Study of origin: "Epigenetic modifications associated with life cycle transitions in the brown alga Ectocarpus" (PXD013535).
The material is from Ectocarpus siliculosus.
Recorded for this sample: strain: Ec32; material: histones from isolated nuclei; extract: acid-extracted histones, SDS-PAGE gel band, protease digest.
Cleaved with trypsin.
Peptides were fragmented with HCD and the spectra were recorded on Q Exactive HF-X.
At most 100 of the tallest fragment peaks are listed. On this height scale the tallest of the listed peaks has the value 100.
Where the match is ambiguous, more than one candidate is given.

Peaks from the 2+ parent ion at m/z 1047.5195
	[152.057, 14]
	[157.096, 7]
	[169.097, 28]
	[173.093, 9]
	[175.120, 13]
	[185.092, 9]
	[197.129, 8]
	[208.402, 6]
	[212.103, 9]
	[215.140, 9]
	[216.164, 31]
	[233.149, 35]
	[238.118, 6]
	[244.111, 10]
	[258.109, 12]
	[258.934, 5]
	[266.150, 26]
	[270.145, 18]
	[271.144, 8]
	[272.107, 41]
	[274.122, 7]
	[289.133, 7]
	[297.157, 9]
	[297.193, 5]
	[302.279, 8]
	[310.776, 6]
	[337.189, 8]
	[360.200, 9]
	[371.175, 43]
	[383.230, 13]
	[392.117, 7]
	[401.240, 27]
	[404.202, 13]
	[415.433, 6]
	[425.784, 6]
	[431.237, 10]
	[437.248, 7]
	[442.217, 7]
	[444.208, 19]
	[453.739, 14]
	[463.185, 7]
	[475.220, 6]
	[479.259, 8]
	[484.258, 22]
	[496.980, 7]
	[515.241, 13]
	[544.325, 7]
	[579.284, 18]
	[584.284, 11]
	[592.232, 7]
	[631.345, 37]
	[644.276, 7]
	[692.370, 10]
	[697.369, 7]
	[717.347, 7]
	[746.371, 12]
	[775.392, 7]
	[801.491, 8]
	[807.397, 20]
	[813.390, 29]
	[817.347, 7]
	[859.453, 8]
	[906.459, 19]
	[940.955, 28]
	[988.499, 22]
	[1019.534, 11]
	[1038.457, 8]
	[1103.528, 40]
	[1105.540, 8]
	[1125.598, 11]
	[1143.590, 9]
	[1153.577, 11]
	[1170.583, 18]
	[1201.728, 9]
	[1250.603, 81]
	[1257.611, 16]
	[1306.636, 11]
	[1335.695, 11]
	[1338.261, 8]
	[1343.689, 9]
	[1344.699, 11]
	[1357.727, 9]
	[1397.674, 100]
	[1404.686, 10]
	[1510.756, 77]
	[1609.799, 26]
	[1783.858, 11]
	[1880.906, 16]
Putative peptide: AAAPC[+71.0371]VLFFDELDSIAGQR (90%)
Modifications: propionamide on C5
Molecular formula: C93H144N24O29S
Monoisotopic mass: 2093.0252 Da
Precursor error: -0.3 ppm
Share of listed intensity explained: 42%
Bonds covered: 15 of 18
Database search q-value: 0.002
From protein: Uncharacterized protein (Esi_0010_0010, D8LBW0)
Species: Ectocarpus siliculosus
Precursor neutral mass: 2093.024 Da
Order taken from the database: G17-Q18
Peaks accounted for:
y1: 175.120
y3: 360.200
y4: 431.237
y5: 544.325
y6: 631.345
y7: 746.371
y8: 859.453
y9: 988.499
y10: 1103.528
y11: 1250.603
y12: 1397.674
y13: 1510.756
y14: 1609.799
y15: 1783.858
y16: 1880.906
y16 2+: 940.955
b6: 584.284
b7: 697.369
internal-PC[+71.0371]V: 371.175
internal-PC[+71.0371]VL: 484.258